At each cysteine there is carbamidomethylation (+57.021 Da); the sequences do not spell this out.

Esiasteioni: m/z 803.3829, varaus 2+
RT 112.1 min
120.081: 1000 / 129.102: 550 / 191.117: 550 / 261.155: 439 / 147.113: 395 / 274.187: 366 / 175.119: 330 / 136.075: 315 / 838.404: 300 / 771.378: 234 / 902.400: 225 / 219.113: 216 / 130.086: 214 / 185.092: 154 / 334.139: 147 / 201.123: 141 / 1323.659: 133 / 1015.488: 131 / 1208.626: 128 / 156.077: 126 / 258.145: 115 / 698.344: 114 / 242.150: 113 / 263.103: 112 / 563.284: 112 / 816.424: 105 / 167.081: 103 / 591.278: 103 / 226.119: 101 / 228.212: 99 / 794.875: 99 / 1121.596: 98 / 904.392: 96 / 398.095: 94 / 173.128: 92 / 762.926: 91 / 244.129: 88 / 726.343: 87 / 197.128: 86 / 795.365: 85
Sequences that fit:
- AFDSGIIPM(+15.99)EFVNK + a sodium ion in place of a proton (+21.982 Da) (site open), probability 0.40
Precursor neutral mass: 1604.751 Da
Peak identities: 120.081 is imm(F) | 129.102 is y1-H2O | 130.086 is y1-NH3 | 147.113 is y1 | 191.117 is a2 | 219.113 is b2 | 244.129 is y2-NH3 | 258.145 is internal SGI | 261.155 is y2 | 263.103 is internal FD | 334.139 is b3 | 563.284 is a6 | 591.278 is b6 | 771.378 is prec-CH4SO++ | 794.875 is prec-NH3++ | 838.404 is y7-CH4SO | 902.400 is y7 | 1015.488 is y8 | 1121.596 is y10-CH4SO | 1208.626 is y11-CH4SO | 1323.659 is y12-CH4SO

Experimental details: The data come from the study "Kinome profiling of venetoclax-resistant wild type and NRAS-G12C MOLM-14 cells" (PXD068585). The sample was sourced from Homo sapiens. Conditions of this sample: strain: MOLM-14; material: cells; genotype: NRAS G12C; extract: multiplexed kinase inhibitor bead enrichment. The digesting enzyme was trypsin. Instrument: Q Exactive HF, HCD.